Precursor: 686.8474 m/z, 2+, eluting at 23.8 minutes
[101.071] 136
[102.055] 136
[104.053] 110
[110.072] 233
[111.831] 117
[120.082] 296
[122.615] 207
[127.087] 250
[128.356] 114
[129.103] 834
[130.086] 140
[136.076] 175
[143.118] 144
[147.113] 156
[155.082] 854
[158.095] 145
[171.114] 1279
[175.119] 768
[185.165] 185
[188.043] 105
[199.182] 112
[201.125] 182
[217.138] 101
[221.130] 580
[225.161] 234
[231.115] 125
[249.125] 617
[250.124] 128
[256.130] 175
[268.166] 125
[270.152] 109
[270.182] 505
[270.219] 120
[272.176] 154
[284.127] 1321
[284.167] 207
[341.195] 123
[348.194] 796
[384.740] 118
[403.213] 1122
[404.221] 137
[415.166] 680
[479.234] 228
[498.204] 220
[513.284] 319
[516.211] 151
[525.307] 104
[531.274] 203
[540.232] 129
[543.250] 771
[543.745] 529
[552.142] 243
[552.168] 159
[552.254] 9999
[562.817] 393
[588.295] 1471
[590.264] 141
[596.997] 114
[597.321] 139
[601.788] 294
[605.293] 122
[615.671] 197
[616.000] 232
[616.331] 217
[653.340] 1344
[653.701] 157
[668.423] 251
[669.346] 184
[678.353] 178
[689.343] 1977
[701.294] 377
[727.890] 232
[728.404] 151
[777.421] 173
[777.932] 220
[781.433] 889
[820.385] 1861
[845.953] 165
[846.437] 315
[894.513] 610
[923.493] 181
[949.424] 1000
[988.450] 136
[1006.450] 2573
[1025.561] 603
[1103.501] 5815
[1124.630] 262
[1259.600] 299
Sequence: IGVPGEMTGQPMR (fairly confident)
Chemical formula: C57H97N17O18S2
Backbone bonds with an ion: 11 of 12
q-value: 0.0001
Protein match: Type I phosphodiesterase / nucleotide pyrophosphatase (SAMN02745219_02527, A0A1M6J6Q6)
Protein positions: 358-370
What each peak is: 175.119: y1+, 403.213: y3+, 531.274: y4+, 588.295: y5+, 689.343: y6+, 820.385: y7+, 949.424: y8+, 1006.450: y9+, 1103.501: y10+, 552.254: y10++, 601.788: y11++, 1259.600: y12+, 171.114: b2+, 270.182: b3+, 158.095: y1-NH3+, 543.250: y10-H2O++, 543.745: y10-NH3++, 143.118: a2+, 127.087: internal PG-CO, 155.082: internal PG, 284.127: internal PGE, 415.166: internal PGEM, 516.211: internal PGEMT, 101.071: imm Q, 102.055: imm E, 104.053: imm M

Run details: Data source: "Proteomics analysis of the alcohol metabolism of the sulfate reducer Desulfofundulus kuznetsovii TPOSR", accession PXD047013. Organism of origin: Desulfofundulus sp. TPOSR. Digestion of the proteins employed trypsin. The instrument was Orbitrap Exploris 480, and the fragmentation method was HCD.